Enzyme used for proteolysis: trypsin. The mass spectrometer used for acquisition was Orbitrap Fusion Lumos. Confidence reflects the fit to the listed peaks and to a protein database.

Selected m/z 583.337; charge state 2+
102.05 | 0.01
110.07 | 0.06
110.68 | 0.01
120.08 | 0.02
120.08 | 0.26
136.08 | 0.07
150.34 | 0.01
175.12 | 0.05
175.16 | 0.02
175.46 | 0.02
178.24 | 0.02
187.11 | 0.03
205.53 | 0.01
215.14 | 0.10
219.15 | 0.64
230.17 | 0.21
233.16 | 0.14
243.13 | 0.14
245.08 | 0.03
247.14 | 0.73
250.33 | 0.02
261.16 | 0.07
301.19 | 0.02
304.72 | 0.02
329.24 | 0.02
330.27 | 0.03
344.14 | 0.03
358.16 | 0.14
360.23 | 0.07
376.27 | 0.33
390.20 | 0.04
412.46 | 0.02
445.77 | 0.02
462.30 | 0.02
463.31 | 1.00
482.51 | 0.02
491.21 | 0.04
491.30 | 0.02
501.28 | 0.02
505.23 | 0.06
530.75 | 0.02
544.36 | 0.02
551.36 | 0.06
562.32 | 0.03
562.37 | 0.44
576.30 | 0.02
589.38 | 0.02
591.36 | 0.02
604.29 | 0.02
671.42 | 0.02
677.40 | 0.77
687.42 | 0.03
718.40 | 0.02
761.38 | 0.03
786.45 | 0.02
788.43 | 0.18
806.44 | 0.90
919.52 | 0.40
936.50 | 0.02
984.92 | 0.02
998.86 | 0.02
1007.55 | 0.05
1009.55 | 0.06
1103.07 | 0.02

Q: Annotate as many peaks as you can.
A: y1 376.27, y2 463.31, y3 562.37, y4 677.40, y5 806.44, y6 919.52, b2 247.14, b3 360.23, b5 604.29, y3-H2O 544.36, y5-H2O 788.43, a2 219.15, a5 576.30, VS internal 187.11, IE-CO internal 215.14, FI-CO internal 233.16, IE internal 243.13, ED internal 245.08, FI internal 261.16, EDV internal 344.14, IED internal 358.16, FIE internal 390.20, FIED internal 505.23, imm E 102.05, imm F 120.08, intact tag 230.17

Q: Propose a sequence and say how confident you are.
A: VFIEDVSK(tmt), high

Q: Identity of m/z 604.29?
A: mz=604.29; ion=b5; description=the first 5 residues (VFIED), charge 1+

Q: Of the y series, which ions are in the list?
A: y1, y2, y3, y4, y5 and y6.

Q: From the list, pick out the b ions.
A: b2, b3 and b5.